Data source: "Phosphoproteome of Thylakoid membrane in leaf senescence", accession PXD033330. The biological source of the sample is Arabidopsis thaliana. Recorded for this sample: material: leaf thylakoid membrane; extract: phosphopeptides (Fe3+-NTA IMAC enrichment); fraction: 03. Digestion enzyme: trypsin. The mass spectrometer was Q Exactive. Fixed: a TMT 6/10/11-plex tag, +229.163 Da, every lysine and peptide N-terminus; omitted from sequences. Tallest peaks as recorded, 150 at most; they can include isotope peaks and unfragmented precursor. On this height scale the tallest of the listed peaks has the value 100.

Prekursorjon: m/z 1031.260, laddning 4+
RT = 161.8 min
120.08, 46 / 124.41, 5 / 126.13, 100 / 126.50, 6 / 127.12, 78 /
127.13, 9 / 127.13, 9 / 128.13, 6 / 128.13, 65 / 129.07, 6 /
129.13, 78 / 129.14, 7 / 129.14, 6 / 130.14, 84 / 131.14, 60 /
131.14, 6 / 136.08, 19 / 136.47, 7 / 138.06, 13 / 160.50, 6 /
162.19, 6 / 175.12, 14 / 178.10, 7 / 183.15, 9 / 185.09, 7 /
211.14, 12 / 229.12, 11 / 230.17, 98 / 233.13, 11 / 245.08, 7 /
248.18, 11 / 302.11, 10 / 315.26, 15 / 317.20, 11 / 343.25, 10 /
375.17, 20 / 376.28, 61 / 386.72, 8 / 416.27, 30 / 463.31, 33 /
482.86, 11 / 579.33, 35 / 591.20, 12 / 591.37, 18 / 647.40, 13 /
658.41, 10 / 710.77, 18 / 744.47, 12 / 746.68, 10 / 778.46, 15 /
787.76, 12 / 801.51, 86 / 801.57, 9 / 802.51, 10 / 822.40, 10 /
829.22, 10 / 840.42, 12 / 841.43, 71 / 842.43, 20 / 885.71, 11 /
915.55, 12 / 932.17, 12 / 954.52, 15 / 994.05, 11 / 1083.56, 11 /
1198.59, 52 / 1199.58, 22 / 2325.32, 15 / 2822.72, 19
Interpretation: SVYFDLEDLGNTTGQWDVYGSDAPSPYNPLQSK, high, 90%
Modified residues: only the fixed ones | Intensity explained: 78% | Cleavages seen: 12 of 32 | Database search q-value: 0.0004 | Order not shown by the fragments: F4-D5, L9-Y27, P29-L30
Ion assignments:
  120.08 imm. F
  126.13 tag reporter
  127.12 tag reporter
  127.13 tag reporter
  127.13 tag reporter
  128.13 tag reporter
  128.13 tag reporter
  129.13 tag reporter
  129.14 tag reporter
  129.14 tag reporter
  130.14 tag reporter
  131.14 tag reporter
  131.14 tag reporter
  136.08 imm. Y
  183.15 PL-CO internal
  185.09 PS internal
  211.14 PL internal
  229.12 DL internal
  230.17 tag ion
  245.08 ED internal
  302.11 WD internal
  317.20 b_1
  375.17 PYN internal
  376.28 y_1
  416.27 b_2
  463.31 y_2
  579.33 b_3
  591.37 y_3
  801.51 y_5
  802.51 y_5 isotope
  841.43 b_5
  842.43 b_5 isotope
  915.55 y_6
  954.52 b_6
  1083.56 b_7
  1198.59 b_8
  1199.58 b_8 isotope